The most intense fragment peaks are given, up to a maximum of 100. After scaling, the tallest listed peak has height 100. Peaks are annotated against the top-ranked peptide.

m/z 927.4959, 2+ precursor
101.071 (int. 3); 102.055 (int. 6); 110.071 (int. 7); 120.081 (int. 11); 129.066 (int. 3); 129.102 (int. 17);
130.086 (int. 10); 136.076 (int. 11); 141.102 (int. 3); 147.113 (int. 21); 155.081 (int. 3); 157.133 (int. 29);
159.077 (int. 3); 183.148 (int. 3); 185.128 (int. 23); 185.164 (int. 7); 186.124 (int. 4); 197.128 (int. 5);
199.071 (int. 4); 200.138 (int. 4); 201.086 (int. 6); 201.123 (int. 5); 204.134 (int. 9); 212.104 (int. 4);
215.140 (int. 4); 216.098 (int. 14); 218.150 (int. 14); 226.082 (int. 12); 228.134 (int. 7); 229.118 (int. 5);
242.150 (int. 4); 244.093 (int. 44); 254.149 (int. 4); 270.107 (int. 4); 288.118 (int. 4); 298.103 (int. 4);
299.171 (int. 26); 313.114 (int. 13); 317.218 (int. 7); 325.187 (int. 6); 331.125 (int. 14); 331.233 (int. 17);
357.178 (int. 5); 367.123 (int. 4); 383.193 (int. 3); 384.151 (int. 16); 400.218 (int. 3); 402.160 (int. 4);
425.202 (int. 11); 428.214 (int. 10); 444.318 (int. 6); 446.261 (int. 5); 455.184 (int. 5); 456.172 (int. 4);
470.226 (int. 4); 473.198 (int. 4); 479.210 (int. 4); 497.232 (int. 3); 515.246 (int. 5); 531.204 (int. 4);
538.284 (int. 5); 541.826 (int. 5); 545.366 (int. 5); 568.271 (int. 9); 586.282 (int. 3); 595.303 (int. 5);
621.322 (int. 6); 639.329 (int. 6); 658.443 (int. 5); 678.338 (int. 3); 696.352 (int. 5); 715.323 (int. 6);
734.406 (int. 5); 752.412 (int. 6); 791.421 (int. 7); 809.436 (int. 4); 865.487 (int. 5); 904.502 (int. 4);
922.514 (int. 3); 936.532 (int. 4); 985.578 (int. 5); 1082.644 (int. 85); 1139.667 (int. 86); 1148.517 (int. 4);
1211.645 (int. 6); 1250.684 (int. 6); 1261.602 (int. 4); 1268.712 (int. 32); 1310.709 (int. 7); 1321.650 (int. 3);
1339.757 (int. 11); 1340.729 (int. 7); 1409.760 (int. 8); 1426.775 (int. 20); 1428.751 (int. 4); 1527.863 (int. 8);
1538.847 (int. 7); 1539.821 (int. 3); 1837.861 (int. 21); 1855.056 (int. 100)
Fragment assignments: y1 +K (147.113) | y2 +A (218.150) | y3 +L (331.233) | y4 +I (444.318) | y5 +T (545.366) | y6 +L (658.443) | y10 (1082.644) | y10²⁺ (541.826) | y11 +G (1139.667) | y12 +E (1268.712) | y13 +A (1339.757) | y14 +S (1426.775) | b2 +AI (185.128) | b3 +N (299.171) | b4 +E (428.214) | b5 +S (515.246) | b6 +A (586.282) | b7 +E (715.323) | y1-H2O (129.102) | y1-NH3 (130.086) | y2-H2O (200.138) | y2-NH3 (201.123) | y12-H2O (1250.684) | y14-NH3 (1409.760) | b5-H2O (497.232) | b6-H2O (568.271) | a2 (157.133) | a4 (400.218) | int GP (155.081) | int SA (159.077) | int LT-H2O (197.128) | int AE (201.086) | int LT (215.140) | int NE-CO (216.098) | int NE-H2O (226.082) | int IN (228.134) | int NE (244.093) | int ESA-H2O (270.107) | int ESA (288.118) | int NES-H2O (313.114) | int NES (331.125) | int INE (357.178) | int NESA (402.160) | int PPTE (425.202) | int PPTEL (538.284) | Imm-E (102.055)
Ranked matches:
1) AINESAEGPPTELTILAK (prob. 99%)
PTMs: none | Calculated mass: 1852.9782 Da | Share of listed intensity explained: 61% | Cleavages seen: 13 of 17 | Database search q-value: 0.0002 | Source protein: Titin isoform X1 (ttn.2, A0AC58GHF7) | Taxon: Danio rerio | Residues the ladder does not order: A1-I2, P9-E12

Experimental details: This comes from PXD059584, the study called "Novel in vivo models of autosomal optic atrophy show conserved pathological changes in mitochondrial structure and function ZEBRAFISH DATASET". Material from Danio rerio was analysed. Recorded for this sample: material: larval heads. The digestion used trypsin. Acquisition was done on Q Exactive. Where isotope peaks gave a fragment's charge, it was converted to its singly charged m/z.